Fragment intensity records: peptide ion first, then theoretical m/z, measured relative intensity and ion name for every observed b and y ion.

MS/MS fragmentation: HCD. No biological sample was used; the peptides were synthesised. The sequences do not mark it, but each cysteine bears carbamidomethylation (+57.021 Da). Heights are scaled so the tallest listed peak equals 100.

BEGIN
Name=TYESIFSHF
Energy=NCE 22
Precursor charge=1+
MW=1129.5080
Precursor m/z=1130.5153
[303.1452] 52 <y2> / [390.1772] 52 <y3> /
[537.2456] 79 <y4> / [594.2770] 8 <b5> /
[650.3297] 11 <y5> / [737.3617] 40 <y6> /
[828.3774] 16 <b7> / [866.4043] 20 <y7> /
[965.4363] 100 <b8>
END

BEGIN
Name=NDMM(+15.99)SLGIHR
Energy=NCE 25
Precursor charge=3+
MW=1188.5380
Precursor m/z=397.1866
[156.5926] 7 <y2(2+)> / [175.1190] 30 <y1> /
[230.0771] 21 <b2> / [241.6453] 12 <y4(2+)> /
[298.1874] 6 <y5(2+)> / [312.1779] 48 <y2> /
[341.7034] 24 <y6(2+)> / [361.1176] 5 <b3> /
[415.2211] 47 <y7(2+)> / [425.2619] 11 <y3> /
[480.7413] 32 <y8(2+)> / [482.2834] 100 <y4> /
[508.1530] 4 <b4> / [538.2548] 15 <y9(2+)> /
[595.1851] 6 <b5> / [595.3674] 17 <y5> /
[682.3995] 50 <y6> / [829.4349] 9 <y7>
END

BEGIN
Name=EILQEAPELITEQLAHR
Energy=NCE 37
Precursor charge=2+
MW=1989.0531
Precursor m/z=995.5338
[175.1190] 24 <y1> / [243.1339] 37 <b2> /
[312.1779] 7 <y2> / [356.2180] 9 <b3> /
[383.2150] 11 <y3> / [484.2696] 4 <y8(2+)> /
[484.2766] 4 <b4> / [496.2990] 6 <y4> /
[613.3192] 6 <b5> / [624.3576] 15 <y5> /
[753.4002] 7 <y6> / [854.4479] 25 <y7> /
[967.5320] 16 <y8> / [1080.6160] 14 <y9> /
[1209.6586] 7 <y10> / [1306.7114] 100 <y11> /
[1377.7485] 27 <y12> / [1506.7911] 14 <y13> /
[1634.8496] 4 <y14>
END

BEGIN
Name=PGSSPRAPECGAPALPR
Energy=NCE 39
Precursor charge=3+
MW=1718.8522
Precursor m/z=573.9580
[155.0815] 27 <b2> / [175.1190] 15 <y1> /
[242.1135] 8 <b3> / [272.1717] 23 <y2> /
[277.1765] 16 <y5(2+)> / [291.6534] 2 <b6(2+)> /
[327.1719] 3 <b7(2+)> / [329.1456] 2 <b4> /
[385.2558] 10 <y3> / [440.2196] 3 <b9(2+)> /
[456.2929] 25 <y4> / [520.2349] 2 <b10(2+)> /
[534.2687] 4 <y10(2+)> / [548.7457] 3 <b11(2+)> /
[553.3456] 75 <y5> / [569.7873] 1 <y11(2+)> /
[582.2994] 3 <b6> / [584.2642] 3 <b12(2+)> /
[624.3828] 6 <y6> / [647.8379] 2 <y12(2+)> /
[653.3365] 5 <b7> / [681.4042] 18 <y7> /
[696.3643] 23 <y13(2+)> / [739.8802] 12 <y14(2+)> /
[783.3963] 34 <y15(2+)> / [811.9070] 100 <y16(2+)> /
[841.4349] 15 <y8> / [879.4319] 7 <b9> /
[970.4775] 3 <y9> / [1067.5303] 20 <y10> /
[1096.4840] 7 <b11> / [1138.5674] 10 <y11> /
[1167.5211] 3 <b12>
END

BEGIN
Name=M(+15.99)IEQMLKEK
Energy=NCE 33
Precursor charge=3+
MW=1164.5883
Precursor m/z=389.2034
[147.1128] 100 <y1> / [202.6288] 3 <y3(2+)> /
[259.1708] 9 <y4(2+)> / [261.1267] 27 <b2> /
[276.1554] 73 <y2> / [324.6911] 10 <y5(2+)> /
[390.1693] 12 <b3> / [404.2504] 86 <y3> /
[453.2417] 7 <y7(2+)> / [517.3344] 64 <y4> /
[518.2279] 6 <b4> / [648.3749] 37 <y5> /
[776.4335] 7 <y6> / [905.4761] 6 <y7>
END

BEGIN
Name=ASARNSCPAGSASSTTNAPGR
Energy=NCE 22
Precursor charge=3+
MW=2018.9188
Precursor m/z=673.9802
[159.0764] 2 <b2> / [175.1190] 2 <y1> /
[232.1404] 3 <y2> / [308.1641] 2 <y6(2+)> /
[329.1932] 58 <y3> / [358.6879] 6 <y7(2+)> /
[374.1638] 8 <b7(2+)> / [386.2146] 1 <b4> /
[400.2303] 23 <y4> / [402.2039] 4 <y8(2+)> /
[422.6902] 15 <b8(2+)> / [445.7200] 7 <y9(2+)> /
[458.2087] 39 <b9(2+)> / [481.2385] 6 <y10(2+)> /
[486.7194] 28 <b10(2+)> / [500.2576] 1 <b5> /
[514.2732] 39 <y5> / [524.7545] 5 <y11(2+)> /
[530.2355] 44 <b11(2+)> / [553.2653] 8 <y12(2+)> /
[565.7540] 47 <b12(2+)> / [587.2896] 6 <b6> /
[609.2700] 41 <b13(2+)> / [615.3209] 52 <y6> /
[637.3102] 40 <y14(2+)> / [652.7860] 9 <b14(2+)> /
[703.3099] 7 <b15(2+)> / [716.3686] 49 <y7> /
[747.3203] 59 <b7> / [753.8337] 5 <b16(2+)> /
[803.4006] 57 <y8> / [810.8552] 7 <b17(2+)> /
[844.3730] 1 <b8> / [846.3737] 36 <b18(2+)> /
[890.4326] 100 <y9> / [894.9001] 1 <b19(2+)> /
[895.9136] 1 <y18(2+)> / [915.4101] 22 <b9> /
[931.4321] 2 <y19(2+)> / [961.4697] 26 <y10> /
[972.4316] 16 <b10> / [1048.5018] 11 <y11> /
[1059.4636] 12 <b11> / [1105.5232] 26 <y12> /
[1130.5007] 13 <b12> / [1176.5603] 2 <y13> /
[1217.5327] 3 <b13> / [1273.6132] 4 <y14> /
[1304.5648] 2 <b14>
END

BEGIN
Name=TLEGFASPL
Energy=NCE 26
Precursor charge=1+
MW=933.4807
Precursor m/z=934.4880
[132.1019] 1 <y1> / [215.1390] 12 <b2> /
[229.1547] 73 <y2> / [316.1867] 37 <y3> /
[344.1816] 13 <b3> / [387.2238] 5 <y4> /
[401.2031] 17 <b4> / [534.2922] 5 <y5> /
[548.2715] 33 <b5> / [591.3137] 34 <y6> /
[619.3086] 49 <b6> / [706.3406] 100 <b7> /
[720.3563] 13 <y7> / [803.3934] 7 <b8>
END

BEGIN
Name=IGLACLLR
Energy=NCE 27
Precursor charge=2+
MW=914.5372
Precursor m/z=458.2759
[171.1128] 18 <b2> / [175.1190] 5 <y1> /
[281.1625] 2 <y4(2+)> / [284.1969] 12 <b3> /
[288.2030] 4 <y2> / [316.6811] 3 <y5(2+)> /
[355.2340] 2 <b4> / [373.2231] 12 <y6(2+)> /
[401.2871] 7 <y3> / [401.7338] 2 <y7(2+)> /
[515.2646] 1 <b5> / [561.3177] 36 <y4> /
[628.3487] 1 <b6> / [632.3549] 66 <y5> /
[741.4327] 1 <b7> / [745.4389] 28 <y6> /
[802.4604] 100 <y7>
END

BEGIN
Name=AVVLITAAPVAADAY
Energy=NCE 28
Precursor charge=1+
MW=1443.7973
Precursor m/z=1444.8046
[171.1128] 1 <b2> / [182.0812] 1 <y1> /
[253.1183] 1 <y2> / [270.1812] 9 <b3> /
[368.1452] 1 <y3> / [383.2653] 24 <b4> /
[439.1823] 1 <y4> / [496.3493] 18 <b5> /
[510.2195] 6 <y5> / [597.3970] 13 <b6> /
[609.2878] 1 <y6> / [668.4341] 26 <b7> /
[706.3406] 100 <y7> / [739.4713] 50 <b8> /
[777.3777] 23 <y8> / [836.5240] 3 <b9> /
[848.4149] 3 <y9> / [935.5924] 3 <b10> /
[949.4625] 3 <y10> / [1006.6295] 3 <b11> /
[1062.5466] 1 <y11> / [1077.6666] 2 <b12> /
[1175.6306] 1 <y12> / [1192.6936] 1 <b13> /
[1263.7307] 1 <b14> / [1274.6991] 1 <y13>
END

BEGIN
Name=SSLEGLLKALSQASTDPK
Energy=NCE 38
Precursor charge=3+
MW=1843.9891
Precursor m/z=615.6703
[147.1128] 11 <y1> / [175.0713] 10 <b2> /
[244.1656] 100 <y2> / [288.1554] 4 <b3> /
[359.1925] 3 <y3> / [417.1980] 2 <b4> /
[417.2036] 2 <y8(2+)> / [460.2402] 3 <y4> /
[474.2195] 1 <b5> / [547.2722] 9 <y5> /
[573.3117] 4 <y11(2+)> / [587.3035] 3 <b6> /
[618.3093] 11 <y6> / [629.8537] 2 <y12(2+)> /
[686.3958] 1 <y13(2+)> / [700.3876] 2 <b7> /
[714.9065] 5 <y14(2+)> / [746.3679] 4 <y7> /
[779.4278] 5 <y15(2+)> / [833.4000] 12 <y8> /
[835.9698] 2 <y16(2+)> / [899.5197] 6 <b9> /
[946.4840] 8 <y9> / [1012.6037] 2 <b10> /
[1017.5211] 15 <y10> / [1145.6161] 4 <y11> /
[1258.7002] 1 <y12> / [1428.8057] 1 <y14>
END

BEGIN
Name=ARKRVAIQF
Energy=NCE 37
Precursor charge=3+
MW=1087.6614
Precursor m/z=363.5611
[166.0863] 93 <y1> / [228.1455] 6 <b2> /
[256.6744] 42 <b4(2+)> / [306.2086] 23 <b5(2+)> /
[341.7272] 100 <b6(2+)> / [356.2405] 3 <b3> /
[398.2692] 30 <b7(2+)> / [462.2985] 14 <b8(2+)> /
[512.3416] 4 <b4> / [611.4100] 6 <b5> /
[682.4471] 17 <b6> / [795.5312] 4 <b7>
END